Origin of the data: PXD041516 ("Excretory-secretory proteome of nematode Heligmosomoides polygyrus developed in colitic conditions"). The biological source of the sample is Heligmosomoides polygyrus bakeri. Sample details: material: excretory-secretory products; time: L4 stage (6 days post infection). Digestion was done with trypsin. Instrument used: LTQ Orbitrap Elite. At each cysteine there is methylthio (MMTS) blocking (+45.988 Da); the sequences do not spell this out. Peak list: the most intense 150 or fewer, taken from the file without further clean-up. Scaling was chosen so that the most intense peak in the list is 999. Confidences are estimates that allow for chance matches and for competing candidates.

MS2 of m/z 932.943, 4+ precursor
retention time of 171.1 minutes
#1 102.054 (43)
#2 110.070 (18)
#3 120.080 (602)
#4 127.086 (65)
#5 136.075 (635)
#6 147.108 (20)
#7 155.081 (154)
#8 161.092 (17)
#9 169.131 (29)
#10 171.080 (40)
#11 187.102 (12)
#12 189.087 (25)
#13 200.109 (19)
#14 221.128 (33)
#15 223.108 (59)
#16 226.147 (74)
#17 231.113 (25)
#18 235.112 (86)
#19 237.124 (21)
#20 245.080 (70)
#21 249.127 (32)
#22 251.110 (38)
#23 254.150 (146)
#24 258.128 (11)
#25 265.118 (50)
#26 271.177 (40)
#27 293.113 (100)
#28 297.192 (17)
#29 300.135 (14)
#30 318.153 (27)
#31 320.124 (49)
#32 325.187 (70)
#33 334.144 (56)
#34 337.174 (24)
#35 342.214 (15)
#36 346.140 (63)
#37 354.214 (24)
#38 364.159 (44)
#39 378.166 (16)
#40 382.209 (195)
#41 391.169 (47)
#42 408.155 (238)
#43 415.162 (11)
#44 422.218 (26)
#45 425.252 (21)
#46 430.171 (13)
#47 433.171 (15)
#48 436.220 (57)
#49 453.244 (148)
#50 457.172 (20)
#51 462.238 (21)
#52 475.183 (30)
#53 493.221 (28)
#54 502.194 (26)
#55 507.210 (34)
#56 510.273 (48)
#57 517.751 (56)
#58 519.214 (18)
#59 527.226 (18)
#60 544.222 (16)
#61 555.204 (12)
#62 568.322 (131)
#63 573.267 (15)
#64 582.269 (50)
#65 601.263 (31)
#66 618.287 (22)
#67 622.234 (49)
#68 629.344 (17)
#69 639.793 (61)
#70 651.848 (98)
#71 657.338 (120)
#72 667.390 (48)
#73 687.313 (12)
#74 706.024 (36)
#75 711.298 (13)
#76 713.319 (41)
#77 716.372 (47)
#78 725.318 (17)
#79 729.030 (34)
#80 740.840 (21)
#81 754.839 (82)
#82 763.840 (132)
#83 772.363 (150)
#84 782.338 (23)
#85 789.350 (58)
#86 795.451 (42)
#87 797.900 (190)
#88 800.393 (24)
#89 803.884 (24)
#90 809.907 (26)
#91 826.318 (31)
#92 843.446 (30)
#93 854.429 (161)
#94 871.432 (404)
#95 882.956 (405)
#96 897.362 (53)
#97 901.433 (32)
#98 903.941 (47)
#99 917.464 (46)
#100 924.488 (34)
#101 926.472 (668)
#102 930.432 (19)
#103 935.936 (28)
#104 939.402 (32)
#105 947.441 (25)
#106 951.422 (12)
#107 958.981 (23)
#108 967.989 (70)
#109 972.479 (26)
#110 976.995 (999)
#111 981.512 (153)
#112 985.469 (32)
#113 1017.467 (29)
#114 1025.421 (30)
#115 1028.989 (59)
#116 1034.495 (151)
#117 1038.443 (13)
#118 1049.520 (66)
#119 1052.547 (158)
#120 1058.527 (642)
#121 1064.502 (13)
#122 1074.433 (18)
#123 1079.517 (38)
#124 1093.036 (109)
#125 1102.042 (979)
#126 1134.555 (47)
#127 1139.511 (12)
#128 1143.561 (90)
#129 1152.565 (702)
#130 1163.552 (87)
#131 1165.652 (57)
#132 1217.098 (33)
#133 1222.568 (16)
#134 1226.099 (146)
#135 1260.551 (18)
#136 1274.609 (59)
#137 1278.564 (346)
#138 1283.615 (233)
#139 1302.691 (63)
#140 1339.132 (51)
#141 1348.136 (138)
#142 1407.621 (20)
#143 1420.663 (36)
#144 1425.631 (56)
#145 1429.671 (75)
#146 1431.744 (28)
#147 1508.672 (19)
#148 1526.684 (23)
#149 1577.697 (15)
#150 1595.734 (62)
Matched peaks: y6 (568.32), y7 +V (667.39), y8 +Q (795.45), y9 +E (924.49), y10 +G (981.51), y11 +A (1052.55), y13 +HL (1302.69), y13(2+) (651.85), y14 +E (1431.74), y14(2+) (716.37), y15(2+) +Y (797.90), y17(2+) +GI (882.96), y18(2+) +S (926.47), y19(2+) +T (977.00), y20(2+) +Y (1058.53), y20(3+) (706.02), y21(2+) +S (1102.04), y22(2+) +T (1152.57), y23(2+) +F (1226.10), y24(2+) +D (1283.62), y25(2+) +E (1348.14), y26(2+) +Y (1429.67), b2 +GP (155.08), b3 +V (254.15), b4 +Q (382.21), b5 +A (453.24), b6 +G (510.27), b7 +F (657.34), b8 +D (772.36), b9 +V (871.43), b10 +Y (1034.50), b11 +E (1163.55), b12 +D (1278.56), b13 +F (1425.63), b14 +T (1526.68), y18-H2O(2+) (917.46), y19-H2O(2+) (967.99), y20-H2O(2+) (1049.52), y21-H2O(2+) (1093.04), y22-H2O(2+) (1143.56), y23-H2O(2+) (1217.10), y24-H2O(2+) (1274.61), y26-H2O(2+) (1420.66), b5-NH3 (436.22), b10-NH3 (1017.47), b12-H2O (1260.55), b13-H2O (1407.62), b14-H2O (1508.67), a2 (127.09), a4 (354.21), a5 (425.25), a7 (629.34), int TS-CO (161.09), int TS (189.09), int YT-CO (237.12), int YT (265.12), int YE (293.11), int GFD (320.12), int PVQ (325.19), int DVY (378.17), int YEH (430.17), int DVYE (507.21), immonium E (102.05), immonium H (110.07), immonium F (120.08), immonium Y (136.08)
Candidates:
#1 GPVQAGFDVYEDFTSYTSGIYEHLAGEQVGGHAVK	0.60
#2 PGVQAGFDVYEDFTSYTSGIYEHLAGEQVGGHAVK	0.35